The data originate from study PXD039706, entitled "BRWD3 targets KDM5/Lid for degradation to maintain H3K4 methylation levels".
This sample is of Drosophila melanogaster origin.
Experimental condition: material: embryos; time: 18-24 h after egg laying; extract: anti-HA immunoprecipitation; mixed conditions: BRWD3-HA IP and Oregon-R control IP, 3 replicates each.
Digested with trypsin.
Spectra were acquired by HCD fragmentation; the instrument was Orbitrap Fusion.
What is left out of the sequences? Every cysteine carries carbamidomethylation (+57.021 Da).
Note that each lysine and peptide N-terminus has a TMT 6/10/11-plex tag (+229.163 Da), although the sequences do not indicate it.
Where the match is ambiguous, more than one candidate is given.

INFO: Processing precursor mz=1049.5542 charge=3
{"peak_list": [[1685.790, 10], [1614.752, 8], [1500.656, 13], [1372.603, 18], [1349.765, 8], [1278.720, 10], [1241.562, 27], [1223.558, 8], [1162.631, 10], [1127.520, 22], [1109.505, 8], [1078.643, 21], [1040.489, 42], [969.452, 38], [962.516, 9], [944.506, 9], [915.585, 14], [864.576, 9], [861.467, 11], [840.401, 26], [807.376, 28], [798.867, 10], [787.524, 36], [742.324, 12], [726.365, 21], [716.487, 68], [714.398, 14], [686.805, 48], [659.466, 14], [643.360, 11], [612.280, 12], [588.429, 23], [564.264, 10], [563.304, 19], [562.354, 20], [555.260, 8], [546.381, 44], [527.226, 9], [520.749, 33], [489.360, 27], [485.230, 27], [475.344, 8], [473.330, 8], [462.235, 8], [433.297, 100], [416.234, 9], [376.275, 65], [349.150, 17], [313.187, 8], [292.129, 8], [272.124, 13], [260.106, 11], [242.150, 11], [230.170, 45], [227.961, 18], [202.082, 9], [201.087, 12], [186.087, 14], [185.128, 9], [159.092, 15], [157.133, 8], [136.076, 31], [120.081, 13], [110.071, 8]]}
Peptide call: GEFYNEASNMQLAIAEAYQAGLIGK
Certainty: probable, 90%
PTMs: only the fixed ones
Calculated mass: 3145.6160 Da
Backbone bonds with an ion: 20 of 24
From protein: NADH dehydrogenase [ubiquinone] flavoprotein 1, mitochondrial (ND-51, Q9VMI3)
Position in protein: 175-199
Organism: Drosophila melanogaster
Residues the ladder does not order: G1-E2, L12-I14, E16-A17
Fragment matches:
mz,ion
376.275,y1
433.297,y2
546.381,y3
659.466,y4
716.487,y5
787.524,y6
915.585,y7
1078.643,y8
1278.720,y10
1349.765,y11
416.234,b2
563.304,b3
726.365,b4
840.401,b5
969.452,b6
1040.489,b7
1127.520,b8
1241.562,b9
1372.603,b10
1500.656,b11
1109.505,b8-H2O
1223.558,b9-H2O
157.133,internal LA-CO
185.128,internal LA
201.087,internal EA
202.082,internal SN
242.150,internal QL
260.106,internal MQ
272.124,internal AEA
292.129,internal YQ
313.187,internal QLA
120.081,F immonium
136.076,Y immonium
230.170,intact tag